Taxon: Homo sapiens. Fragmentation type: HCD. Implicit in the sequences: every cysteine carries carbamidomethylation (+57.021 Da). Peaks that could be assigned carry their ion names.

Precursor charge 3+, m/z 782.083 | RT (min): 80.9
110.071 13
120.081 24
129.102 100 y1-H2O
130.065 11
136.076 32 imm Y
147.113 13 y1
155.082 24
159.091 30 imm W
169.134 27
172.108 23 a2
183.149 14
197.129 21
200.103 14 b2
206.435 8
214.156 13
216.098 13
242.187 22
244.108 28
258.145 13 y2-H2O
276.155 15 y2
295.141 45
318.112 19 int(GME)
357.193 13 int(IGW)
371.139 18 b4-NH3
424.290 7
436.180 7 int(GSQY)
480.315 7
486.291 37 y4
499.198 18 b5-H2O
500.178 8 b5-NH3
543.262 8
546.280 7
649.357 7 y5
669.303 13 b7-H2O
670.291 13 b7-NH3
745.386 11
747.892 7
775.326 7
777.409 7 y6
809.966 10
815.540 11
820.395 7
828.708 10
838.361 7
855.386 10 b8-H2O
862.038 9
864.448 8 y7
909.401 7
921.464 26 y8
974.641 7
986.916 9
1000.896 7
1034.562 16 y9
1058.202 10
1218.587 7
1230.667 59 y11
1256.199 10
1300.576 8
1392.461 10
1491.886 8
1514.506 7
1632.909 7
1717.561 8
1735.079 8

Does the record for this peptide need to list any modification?
None.

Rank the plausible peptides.
  QAGMEIGWLKPVIGSQYPLEK | almost certain

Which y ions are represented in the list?
y1, y2, y4, y5, y6, y7, y8, y9 and y11.

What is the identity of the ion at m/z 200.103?
Peak at m/z 200.103, assigned b2: the first 2 residues (QA), charge 1+.